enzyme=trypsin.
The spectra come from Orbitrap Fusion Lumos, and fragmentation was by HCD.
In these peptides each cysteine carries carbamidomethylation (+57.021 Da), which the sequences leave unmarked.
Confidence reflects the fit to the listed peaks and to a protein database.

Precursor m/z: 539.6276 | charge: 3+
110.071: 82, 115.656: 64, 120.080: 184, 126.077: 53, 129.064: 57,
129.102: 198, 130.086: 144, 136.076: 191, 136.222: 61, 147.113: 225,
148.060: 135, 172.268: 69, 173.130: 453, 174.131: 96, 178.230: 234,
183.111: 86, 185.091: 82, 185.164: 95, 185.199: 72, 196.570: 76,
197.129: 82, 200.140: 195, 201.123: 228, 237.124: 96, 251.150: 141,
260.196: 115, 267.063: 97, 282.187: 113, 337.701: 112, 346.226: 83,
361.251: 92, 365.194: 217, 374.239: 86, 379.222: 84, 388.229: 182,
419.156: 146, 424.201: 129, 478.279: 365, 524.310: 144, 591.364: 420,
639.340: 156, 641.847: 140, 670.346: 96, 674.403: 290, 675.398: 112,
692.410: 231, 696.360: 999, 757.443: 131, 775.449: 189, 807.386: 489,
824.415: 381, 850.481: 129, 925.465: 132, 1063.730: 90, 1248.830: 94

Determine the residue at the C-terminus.
K, lysine.

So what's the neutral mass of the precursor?
That works out to 1615.861 Da: (m/z − 1.00728) × 3.

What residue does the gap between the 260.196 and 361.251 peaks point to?
The gap equals 101.055 and corresponds to threonine (T), which has a residue mass of 101.048.

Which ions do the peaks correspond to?
110.071  imm H
129.102  y1-H2O
130.086  y1-NH3
136.076  imm Y
147.113  y1
200.140  a2
251.150  int(LH)
260.196  y2
337.701  b6-H2O++
361.251  y3
365.194  b3
388.229  b7-H2O++
478.279  b4
524.310  y4
591.364  b5
639.340  y5
670.346  b12-H2O++
674.403  b6-H2O
692.410  b6
696.360  y6
775.449  b7-H2O
807.386  y7-NH3
824.415  y7
925.465  y8

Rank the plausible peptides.
NLHLLTTQGDYTLK
Assignment confidence: very strong
Alternatives: none close

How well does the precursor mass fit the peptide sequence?
The deviation from the calculated m/z of 539.6263 is +2.5 ppm.